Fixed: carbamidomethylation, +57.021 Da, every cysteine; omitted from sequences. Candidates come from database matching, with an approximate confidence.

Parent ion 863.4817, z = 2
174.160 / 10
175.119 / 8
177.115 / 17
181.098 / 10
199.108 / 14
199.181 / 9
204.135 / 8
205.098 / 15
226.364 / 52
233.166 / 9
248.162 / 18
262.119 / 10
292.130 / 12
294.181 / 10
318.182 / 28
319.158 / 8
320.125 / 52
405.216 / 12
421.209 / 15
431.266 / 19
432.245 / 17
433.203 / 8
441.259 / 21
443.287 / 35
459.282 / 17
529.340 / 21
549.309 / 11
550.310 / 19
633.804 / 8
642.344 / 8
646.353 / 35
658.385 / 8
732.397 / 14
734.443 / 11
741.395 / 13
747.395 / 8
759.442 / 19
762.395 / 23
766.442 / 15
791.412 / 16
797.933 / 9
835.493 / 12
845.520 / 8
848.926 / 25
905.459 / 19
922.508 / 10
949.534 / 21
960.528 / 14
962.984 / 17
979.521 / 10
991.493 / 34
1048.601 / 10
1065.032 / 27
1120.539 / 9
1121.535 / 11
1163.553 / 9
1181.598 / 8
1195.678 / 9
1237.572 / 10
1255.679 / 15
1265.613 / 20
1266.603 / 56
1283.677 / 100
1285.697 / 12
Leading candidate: VGQRPPVEPPPEPTLL
Chance of being right: 80%
Labelled peaks:
1283.677: b12
443.287: y4
441.259: b4
432.245: b8++
766.442: y7
421.209: int. EPPP
1255.679: a12
960.528: b9
732.397: b14-H2O++
741.395: b14++
1285.697: y12
734.443: b7
294.181: int. PPV
797.933: b15++
642.344: b12++

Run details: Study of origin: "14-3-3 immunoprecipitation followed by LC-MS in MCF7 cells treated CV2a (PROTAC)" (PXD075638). Source organism: Homo sapiens. Sample conditions: strain: MCF7; material: cells; extract: pan-14-3-3 immunoprecipitation. Proteins were proteolysed with trypsin. Note that the data were acquired on Orbitrap Exploris 480 with HCD fragmentation.